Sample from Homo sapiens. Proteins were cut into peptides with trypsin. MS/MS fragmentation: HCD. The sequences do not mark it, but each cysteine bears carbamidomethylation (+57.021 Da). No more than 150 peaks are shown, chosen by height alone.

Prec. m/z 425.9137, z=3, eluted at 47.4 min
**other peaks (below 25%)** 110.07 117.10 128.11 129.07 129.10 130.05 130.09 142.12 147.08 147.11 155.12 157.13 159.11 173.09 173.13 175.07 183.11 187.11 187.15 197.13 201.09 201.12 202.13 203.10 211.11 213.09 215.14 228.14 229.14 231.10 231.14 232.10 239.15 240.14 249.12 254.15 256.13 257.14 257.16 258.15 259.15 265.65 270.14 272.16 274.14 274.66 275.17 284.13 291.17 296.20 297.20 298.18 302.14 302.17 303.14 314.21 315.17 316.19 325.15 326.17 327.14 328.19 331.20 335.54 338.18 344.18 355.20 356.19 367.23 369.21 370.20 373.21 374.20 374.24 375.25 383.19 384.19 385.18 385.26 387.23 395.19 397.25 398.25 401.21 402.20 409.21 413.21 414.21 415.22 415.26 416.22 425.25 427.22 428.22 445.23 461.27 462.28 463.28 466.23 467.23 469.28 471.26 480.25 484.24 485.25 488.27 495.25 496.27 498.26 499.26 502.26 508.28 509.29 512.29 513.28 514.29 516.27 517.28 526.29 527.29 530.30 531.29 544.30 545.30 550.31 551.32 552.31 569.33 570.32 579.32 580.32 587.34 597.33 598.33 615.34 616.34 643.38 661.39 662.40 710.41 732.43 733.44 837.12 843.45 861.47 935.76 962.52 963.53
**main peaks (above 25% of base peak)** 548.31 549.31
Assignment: VTITEAISSVQK
Confidence in the match: 99%
Other candidates: none found
Mods: none | Precursor mass error: +8.7 ppm | Matched intensity: 78% | Bonds covered: 10 of 11 | Taxon: Homo sapiens | Precursor neutral mass: 1274.719 Da
Fragment assignments: 129.10 y1-H2O | 130.09 y1-NH3 | 147.08 internal-SS-CO | 147.11 y1 | 159.11 internal-SV-CO | 173.09 internal-EA-CO | 173.13 a2 | 175.07 internal-SS | 183.11 b2-H2O | 187.11 internal-SV | 187.15 internal-TI-CO | 197.13 internal-TI-H2O | 201.09 internal-EA | 201.12 b2 | 202.13 b2 isotope | 203.10 internal-TE-CO | 213.09 internal-TE-H2O | 215.14 internal-TI | 228.14 internal-VQ | 229.14 internal-VQ isotope | 231.10 internal-TE | 231.14 y4(2+) | 232.10 internal-TE isotope | 254.15 internal-AIS-H2O | 256.13 internal-SSV-H2O | 257.14 internal-SSV-H2O isotope | 257.16 y2-H2O | 258.15 y2-NH3 | 259.15 y2-NH3 isotope | 265.65 y5-H2O(2+) | 272.16 internal-AIS | 274.14 internal-SSV | 274.66 y5(2+) | 275.17 y2 | 284.13 internal-TEA-H2O | 296.20 b3-H2O | 297.20 b3-H2O isotope | 298.18 internal-TIT-H2O | 302.14 internal-TEA | 303.14 internal-TEA isotope | 314.21 b3 | 315.17 internal-SVQ | 316.19 internal-TIT | 326.17 internal-ITE-H2O | 331.20 y6(2+) | 344.18 internal-ITE | 374.24 y3 | 375.25 y3 isotope | 387.23 internal-ISSV | 397.25 b4-H2O | 401.21 internal-EAIS | 402.20 internal-SSVQ | 415.22 internal-ITEA | 415.26 b4 | 416.22 internal-ITEA isotope | 445.23 internal-TITE | 461.27 y4 | 462.28 y4 isotope | 526.29 b5-H2O | 527.29 b5-H2O isotope | 530.30 y5-H2O | 531.29 y5-NH3 | 544.30 b5 | 545.30 b5 isotope | 548.31 y5 | 549.31 y5 isotope | 550.31 y5 2nd isotope | 587.34 a6 | 597.33 b6-H2O | 598.33 b6-H2O isotope | 615.34 b6 | 616.34 b6 isotope | 643.38 y6-H2O | 661.39 y6 | 662.40 y6 isotope | 710.41 b7-H2O | 732.43 y7 | 733.44 y7 isotope | 843.45 y8-H2O | 861.47 y8 | 962.52 y9 | 963.53 y9 isotope